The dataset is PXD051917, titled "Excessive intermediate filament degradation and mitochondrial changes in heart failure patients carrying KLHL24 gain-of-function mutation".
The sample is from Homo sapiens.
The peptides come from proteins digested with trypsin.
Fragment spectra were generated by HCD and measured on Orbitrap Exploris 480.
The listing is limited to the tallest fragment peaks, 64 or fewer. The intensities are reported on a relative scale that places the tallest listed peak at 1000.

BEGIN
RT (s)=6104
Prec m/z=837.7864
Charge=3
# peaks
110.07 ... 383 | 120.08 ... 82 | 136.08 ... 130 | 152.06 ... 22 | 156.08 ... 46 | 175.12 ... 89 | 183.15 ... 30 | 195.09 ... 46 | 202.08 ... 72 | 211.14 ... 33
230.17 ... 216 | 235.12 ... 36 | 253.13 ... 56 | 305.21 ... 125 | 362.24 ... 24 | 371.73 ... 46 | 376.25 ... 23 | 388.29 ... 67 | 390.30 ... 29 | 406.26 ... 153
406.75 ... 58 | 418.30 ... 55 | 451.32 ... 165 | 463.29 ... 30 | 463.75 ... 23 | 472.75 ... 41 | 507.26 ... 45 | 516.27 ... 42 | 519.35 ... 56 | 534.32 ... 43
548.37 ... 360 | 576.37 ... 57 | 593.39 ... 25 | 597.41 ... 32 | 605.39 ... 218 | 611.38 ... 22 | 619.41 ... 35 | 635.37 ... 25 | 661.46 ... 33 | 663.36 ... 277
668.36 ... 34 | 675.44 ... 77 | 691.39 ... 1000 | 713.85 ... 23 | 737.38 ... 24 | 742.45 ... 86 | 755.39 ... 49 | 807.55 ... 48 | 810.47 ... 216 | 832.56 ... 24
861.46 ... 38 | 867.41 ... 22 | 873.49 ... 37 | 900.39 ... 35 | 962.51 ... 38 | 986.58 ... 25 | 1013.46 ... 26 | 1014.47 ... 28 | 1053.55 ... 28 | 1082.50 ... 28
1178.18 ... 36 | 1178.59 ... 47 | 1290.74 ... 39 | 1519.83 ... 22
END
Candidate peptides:
#1 [TMTpro]-TGAEPTTSEFTVLMHGPK[TMTpro] (prob. 99%)
Mods: a TMTpro tag on the N-terminus and a TMTpro tag on K18
Elemental formula: C99[13C]14H181N23[15N]4O34S
Intensity explained: 41%
Bonds covered: 13 of 17
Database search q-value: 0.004
Cleavage: one end was not made by the enzyme
Assignments:
451.32: y1
548.37: y2
605.39: y3
742.45: y4
371.73: y4^2+
873.49: y5
986.58: y6
1053.55: y17^2+
406.26: b1
463.29: b2
534.32: b3
663.36: b4
861.46: b6
962.51: b7
1178.59: b9
635.37: a4
110.07: Imm-H
120.08: Imm-F
305.21: cleaved tag